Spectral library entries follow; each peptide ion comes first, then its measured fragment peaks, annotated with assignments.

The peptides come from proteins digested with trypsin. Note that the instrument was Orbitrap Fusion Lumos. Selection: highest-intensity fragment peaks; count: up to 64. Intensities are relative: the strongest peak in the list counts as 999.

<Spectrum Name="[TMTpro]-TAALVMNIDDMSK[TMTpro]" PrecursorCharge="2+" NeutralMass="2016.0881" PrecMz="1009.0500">
<mz_array>186.34 226.81 226.83 230.17 237.52 238.17 254.28 293.47 305.21 406.26 451.32 477.30 538.35 548.34 633.42 661.42 669.39 745.31 760.49 784.42 891.52 899.45 977.57 1005.57 1012.54 1126.58 1155.81 1214.44 1257.60 1859.97</mz_array>
<intensity_array>72 999 671 112 63 68 68 68 78 102 137 141 117 275 72 452 212 115 363 190 126 128 78 112 83 113 84 105 150 248</intensity_array>
<annotation>"" "" "" "" "" "" "" "" "cleaved tag" "b1" "y1" "b2" "y2" "b3" "a4" "b4" "y3" "" "b5" "y4" "b6" "y5" "a7" "b7" "y6" "y7" "" "" "y8" ""</annotation>
</Spectrum>
Assignment confidence: 0.99

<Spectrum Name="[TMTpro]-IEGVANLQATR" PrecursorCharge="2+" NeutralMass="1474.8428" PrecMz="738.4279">
<mz_array>175.12 226.82 230.17 233.19 259.14 305.21 347.20 352.22 387.74 390.30 418.30 419.25 433.27 444.76 451.32 458.24 475.26 490.29 501.30 538.35 547.34 566.29 588.35 600.85 604.36 611.35 625.36 637.33 653.36 675.44 685.36 702.39 703.43 716.42 729.42 773.42 774.47 821.49 822.49 864.50 872.49 888.51 929.51 1001.59 1028.58 1040.55 1058.56 1129.65 1171.64 1211.64 1228.67 1243.67 1246.68 1276.71 1277.71 1296.69 1297.69 1303.70 1314.71 1318.72 1319.73 1320.73 1321.73 1349.72</mz_array>
<intensity_array>58 140 79 13 28 62 25 12 21 70 125 11 26 19 21 12 20 19 37 12 68 20 16 20 41 20 15 27 26 24 19 19 86 21 58 42 64 17 27 16 25 88 187 41 14 26 219 28 47 12 25 26 91 16 19 13 37 137 356 239 296 697 999 73</intensity_array>
<annotation>"y1" "" "" "" "y2-NH3" "cleaved tag" "y3" "" "" "a1" "b1" "" "" "" "" "y4-NH3" "y4" "" "" "" "b2" "" "y5" "" "b3" "" "" "" "" "a4" "y6-NH3" "y6" "b4" "" "p-H2O^2" "y7" "b5" "" "" "" "y8" "b6" "y9" "b7" "" "y10-H2O" "y10" "b8" "" "" "" "" "" "" "" "" "" "" "" "" "" "" "" ""</annotation>
</Spectrum>
Assignment confidence: 0.99